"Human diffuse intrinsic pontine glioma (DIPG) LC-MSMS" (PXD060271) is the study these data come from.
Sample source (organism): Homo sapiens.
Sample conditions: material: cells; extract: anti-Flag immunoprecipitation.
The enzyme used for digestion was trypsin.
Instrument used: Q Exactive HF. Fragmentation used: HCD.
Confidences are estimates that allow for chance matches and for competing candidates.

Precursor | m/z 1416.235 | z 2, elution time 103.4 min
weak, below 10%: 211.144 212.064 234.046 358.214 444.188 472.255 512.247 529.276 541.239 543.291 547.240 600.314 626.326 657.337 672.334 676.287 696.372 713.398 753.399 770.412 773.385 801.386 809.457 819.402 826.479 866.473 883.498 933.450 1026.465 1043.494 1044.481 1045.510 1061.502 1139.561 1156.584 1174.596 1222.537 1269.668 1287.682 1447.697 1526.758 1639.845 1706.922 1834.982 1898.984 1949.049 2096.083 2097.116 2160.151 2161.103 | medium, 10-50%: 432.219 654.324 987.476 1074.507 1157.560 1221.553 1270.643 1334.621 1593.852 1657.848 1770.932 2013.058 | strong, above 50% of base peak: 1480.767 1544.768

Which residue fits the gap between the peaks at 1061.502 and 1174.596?
A difference of 113.094 is observed; it matches leucine or isoleucine (L/I), residue mass 113.084.

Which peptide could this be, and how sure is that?
EFGAGPLFNQILPLLM(ox)SPTLEDQER, probability 0.90

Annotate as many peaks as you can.
m/z 211.14: int(PL)
m/z 358.21: int(PLF)
m/z 432.22: y3
m/z 444.19: b5-18
m/z 472.26: int(PLFN)
m/z 541.24: b6-18
m/z 547.24: y4
m/z 600.31: int(PLFNQ)
m/z 654.32: b7-18
m/z 672.33: b7
m/z 676.29: y5
m/z 713.40: int(PLFNQI)
m/z 801.39: b8-18
m/z 819.40: b8
m/z 933.45: b9
m/z 987.48: y8
m/z 1043.49: b10-18
m/z 1044.48: b10-17
m/z 1061.50: b10
m/z 1074.51: y9
m/z 1156.58: b11-18
m/z 1157.56: b11-17
m/z 1174.60: b11
m/z 1221.55: y10
m/z 1269.67: b12-18
m/z 1270.64: b12-17
m/z 1287.68: b12
m/z 1334.62: y11
m/z 1447.70: y12
m/z 1480.77: b14-17
m/z 1526.76: y13-18
m/z 1544.77: y13
m/z 1593.85: b15-17
m/z 1639.85: y14-18
m/z 1657.85: y14
m/z 1770.93: y15
m/z 1834.98: y16-64
m/z 1898.98: y16
m/z 2013.06: y17

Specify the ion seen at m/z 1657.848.
The peak at m/z 1657.848 is the ion y14, which here means the last 14 residues (LPLLMSPTLEDQER), charge 1+.